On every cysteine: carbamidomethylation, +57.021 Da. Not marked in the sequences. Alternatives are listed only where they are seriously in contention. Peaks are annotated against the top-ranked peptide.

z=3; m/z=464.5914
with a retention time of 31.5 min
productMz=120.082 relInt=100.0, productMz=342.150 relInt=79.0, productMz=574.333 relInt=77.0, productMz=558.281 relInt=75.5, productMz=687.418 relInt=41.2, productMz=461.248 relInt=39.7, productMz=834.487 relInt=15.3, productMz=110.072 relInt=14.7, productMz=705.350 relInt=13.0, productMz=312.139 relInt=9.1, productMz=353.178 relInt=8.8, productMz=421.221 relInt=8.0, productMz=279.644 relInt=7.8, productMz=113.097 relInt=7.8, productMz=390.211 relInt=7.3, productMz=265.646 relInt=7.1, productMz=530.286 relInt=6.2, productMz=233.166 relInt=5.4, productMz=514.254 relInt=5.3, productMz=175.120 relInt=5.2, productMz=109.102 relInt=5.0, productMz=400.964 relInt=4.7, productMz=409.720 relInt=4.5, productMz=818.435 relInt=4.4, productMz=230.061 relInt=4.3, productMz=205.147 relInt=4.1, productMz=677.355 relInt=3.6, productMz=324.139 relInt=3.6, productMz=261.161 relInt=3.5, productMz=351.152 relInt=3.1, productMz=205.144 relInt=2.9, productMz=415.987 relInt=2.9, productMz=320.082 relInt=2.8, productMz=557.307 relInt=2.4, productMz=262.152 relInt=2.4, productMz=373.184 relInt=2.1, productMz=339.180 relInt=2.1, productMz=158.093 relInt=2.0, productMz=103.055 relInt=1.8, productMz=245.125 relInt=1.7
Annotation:
  175.120 y1 +R
  262.152 y2 +S
  390.211 y3 +Q
  461.248 y4 +A
  574.333 y5 +L
  687.418 y6 +L
  834.487 y7 +F
  421.221 b3 +RYT
  558.281 b4 +H
  279.644 b4++
  705.350 b5 +F
  353.178 b5++
  818.435 b6 +L
  409.720 b6++
  158.093 y1-NH3
  245.125 y2-NH3
  373.184 y3-NH3
  557.307 y5-NH3
  530.286 a4
  677.355 a5
  233.166 FL-CO internal
  261.161 FL internal
  110.072 Imm-H
  120.082 Imm-F
Sequence: RYTHFLLAQSR 0.99
Formula: C63H98N20O16
Intensity explained: 76%
Protein match: DNA cross-link repair 1A protein (DCLRE1A, Q6PJP8)
Position in protein: 171-181
Residues whose order the peaks leave open: R1-T3

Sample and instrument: The sample was taken from Homo sapiens. Sample conditions: strain: U2OS; material: cells; method: Q Exactive HF; fraction: F6. Proteins were subjected to digestion with trypsin. Peptide fragmentation: HCD.